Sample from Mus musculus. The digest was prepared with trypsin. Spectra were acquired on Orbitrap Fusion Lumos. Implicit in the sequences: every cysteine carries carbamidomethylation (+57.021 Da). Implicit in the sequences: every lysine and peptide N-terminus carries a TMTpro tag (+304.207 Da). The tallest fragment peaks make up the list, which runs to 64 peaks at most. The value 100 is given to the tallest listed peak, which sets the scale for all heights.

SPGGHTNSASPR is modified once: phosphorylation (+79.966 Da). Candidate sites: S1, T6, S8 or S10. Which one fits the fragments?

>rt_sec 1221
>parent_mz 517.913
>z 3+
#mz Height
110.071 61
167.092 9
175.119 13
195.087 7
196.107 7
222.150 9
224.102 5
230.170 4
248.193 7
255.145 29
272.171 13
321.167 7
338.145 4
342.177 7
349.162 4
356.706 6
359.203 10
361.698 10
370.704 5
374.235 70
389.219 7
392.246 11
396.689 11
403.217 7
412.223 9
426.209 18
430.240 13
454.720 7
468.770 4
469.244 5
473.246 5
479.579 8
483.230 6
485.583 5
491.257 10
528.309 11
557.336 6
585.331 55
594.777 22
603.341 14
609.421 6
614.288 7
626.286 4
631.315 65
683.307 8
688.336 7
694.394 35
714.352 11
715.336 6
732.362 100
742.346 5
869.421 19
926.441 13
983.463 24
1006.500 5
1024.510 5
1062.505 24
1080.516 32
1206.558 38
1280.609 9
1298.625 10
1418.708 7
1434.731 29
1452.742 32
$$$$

Result: site S1, S[+79.9663]PGGHTNSASPR. y(7)+ at 732.362, y(10)+ at 983.463 and y(11)+ at 1080.516 will fit S1 but will not fit T6. Evidence: y(6)+ at 631.315, y(7)+ at 732.362 and y(11)+ at 1080.516. Fits S1. Does not fit S8. y(6)+ at 631.315, y(7)+ at 732.362 and y(11)+ at 1080.516 can be matched with the modification on S1, but not with it on S10.

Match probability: 99%
Annotated peaks: 110.07 immonium H | 167.09 internal-GH-CO | 175.12 y(1)+ | 195.09 internal-GH | 255.15 y(2)-NH3+ | 272.17 y(2)+ | 342.18 y(3)-NH3+ | 349.16 internal-PGGH | 359.20 y(3)+ | 361.70 b(5)-H3PO4++ | 426.21 y(8)-H2O++ | 430.24 y(4)+ | 454.72 y(9)-H2O++ | 469.24 b(7)-H3PO4++ | 483.23 y(10)-H2O++ | 528.31 b(3)-H3PO4+ | 585.33 b(4)-H3PO4+ | 614.29 y(6)-NH3+ | 626.29 b(3)+ | 631.32 y(6)+ | 683.31 b(4)+ | 714.35 y(7)-H2O+ | 715.34 y(7)-NH3+ | 732.36 y(7)+ | 869.42 y(8)+ | 926.44 y(9)+ | 983.46 y(10)+ | 1024.51 b(8)-H3PO4+ | 1062.51 y(11)-H2O+ | 1080.52 y(11)+